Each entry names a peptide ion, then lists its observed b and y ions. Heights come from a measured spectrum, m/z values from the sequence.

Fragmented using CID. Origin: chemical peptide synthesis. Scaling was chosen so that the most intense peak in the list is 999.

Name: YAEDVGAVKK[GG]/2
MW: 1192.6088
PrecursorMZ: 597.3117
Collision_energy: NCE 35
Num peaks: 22
235.108 130 b2
261.156 20 y1
358.227 10 y6++
364.150 90 b3
389.251 210 y2
415.740 40 y7++
467.237 20 b9++
479.177 190 b4
480.261 150 y8++
488.319 230 y3
515.780 90 y9++
559.356 190 y4
578.246 460 b5
616.378 999 y5
635.267 50 b6
706.304 90 b7
715.446 300 y6
805.373 90 b8
830.473 260 y7
933.468 20 b9
959.516 230 y8
1030.553 30 y9

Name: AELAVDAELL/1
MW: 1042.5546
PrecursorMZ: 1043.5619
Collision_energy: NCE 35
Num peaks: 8
385.208 10 b4
484.277 40 b5
599.304 60 b6
659.361 20 y6
670.341 60 b7
799.383 430 b8
843.482 20 y8
912.467 999 b9

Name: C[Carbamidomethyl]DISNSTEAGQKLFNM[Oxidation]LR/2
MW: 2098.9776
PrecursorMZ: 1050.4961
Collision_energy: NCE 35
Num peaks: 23
389.149 43 b3
435.238 217 y3
476.181 217 b4
549.281 130 y4
646.283 261 b12++
696.350 261 y5
712.372 43 y12++
755.888 43 y13++
776.359 43 b14++
809.434 304 y6
856.425 261 y15++
906.898 43 b16++
907.346 87 b8
912.967 999 y16++
937.529 348 y7
978.383 130 b9
1122.609 304 y9
1193.646 348 y10
1322.688 130 y11
1404.642 130 b13
1423.736 43 y12
1510.768 43 y13
1551.711 87 b14

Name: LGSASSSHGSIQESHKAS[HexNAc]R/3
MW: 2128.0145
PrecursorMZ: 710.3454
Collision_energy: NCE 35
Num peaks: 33
258.145 40 b3
329.182 20 b4
364.172 20 b8++
401.214 30 y5++
416.214 10 b5
444.730 140 y6++
465.230 30 y2
536.267 320 y3
590.278 50 b7
664.362 240 y4
673.339 999 y10++
701.850 789 y11++
727.337 70 b8
733.337 20 b15++
770.379 320 y12++
784.358 80 b9
797.384 190 b16++
801.421 30 y5
813.895 220 y13++
832.903 40 b17++
857.411 390 y14++
871.390 40 b10
888.453 20 y6
900.927 529 y15++
936.446 190 y16++
977.959 30 b18++
984.474 140 b11
1008.472 110 y18++
1112.533 30 b12
1145.555 30 y8
1241.576 190 b13
1465.667 60 b15
1593.762 30 b16